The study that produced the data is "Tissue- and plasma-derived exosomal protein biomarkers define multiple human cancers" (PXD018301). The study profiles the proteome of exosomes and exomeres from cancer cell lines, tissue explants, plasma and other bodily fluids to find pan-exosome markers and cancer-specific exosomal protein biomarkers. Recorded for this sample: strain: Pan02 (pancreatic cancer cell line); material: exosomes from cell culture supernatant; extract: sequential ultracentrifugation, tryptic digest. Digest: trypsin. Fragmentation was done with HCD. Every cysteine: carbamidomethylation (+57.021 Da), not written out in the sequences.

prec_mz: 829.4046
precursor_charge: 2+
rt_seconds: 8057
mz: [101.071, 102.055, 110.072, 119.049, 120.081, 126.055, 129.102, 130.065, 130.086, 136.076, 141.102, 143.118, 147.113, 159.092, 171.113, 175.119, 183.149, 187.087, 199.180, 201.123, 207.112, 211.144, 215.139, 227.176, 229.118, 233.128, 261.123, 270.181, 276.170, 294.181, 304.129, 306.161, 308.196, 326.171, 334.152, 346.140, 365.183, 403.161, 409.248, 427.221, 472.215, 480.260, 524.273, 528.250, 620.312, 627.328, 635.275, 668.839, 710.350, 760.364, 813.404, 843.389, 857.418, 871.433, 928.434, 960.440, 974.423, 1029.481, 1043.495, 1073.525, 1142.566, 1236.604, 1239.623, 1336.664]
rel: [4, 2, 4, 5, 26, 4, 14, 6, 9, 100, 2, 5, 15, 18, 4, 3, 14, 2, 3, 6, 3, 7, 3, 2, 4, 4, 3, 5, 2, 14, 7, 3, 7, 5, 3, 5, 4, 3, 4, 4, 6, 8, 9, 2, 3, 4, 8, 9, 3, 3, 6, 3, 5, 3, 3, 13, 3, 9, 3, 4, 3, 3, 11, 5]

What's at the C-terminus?
K (lysine).

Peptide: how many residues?
Residue count: 13.

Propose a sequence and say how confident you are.
ASYPPITDWFWFK
How sure: secure, 99%

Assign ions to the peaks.
- immonium F, 120.081
- y1-18, 129.102
- y1-17, 130.086
- immonium Y, 136.076
- y1, 147.113
- immonium W, 159.092
- int. PI-28, 183.149
- int. PI, 211.144
- int. IT, 215.139
- int. YP-28, 233.128
- int. YP, 261.123
- y2-18, 276.170
- y2, 294.181
- b3-18, 304.129
- int. WF-28, 306.161
- int. PPI, 308.196
- int. WF, 334.152
- int. TDW, 403.161
- int. PITD, 427.221
- y3, 480.260
- int. PPITD, 524.273
- y9^2, 620.312
- y4, 627.328
- y10^2, 668.839
- int. PPITDW, 710.350
- int. PITDWF, 760.364
- y5, 813.404
- y6, 928.434
- y7, 1029.481
- y8, 1142.566
- y9, 1239.623
- y10, 1336.664

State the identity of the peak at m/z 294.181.
That's y2 at m/z 294.181, in other words the last 2 residues (FK), charge 1+.

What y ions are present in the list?
y1, y2, y3, y4, y5, y6, y7, y8, y9 and y10.

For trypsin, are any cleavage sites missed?
The peptide contains none.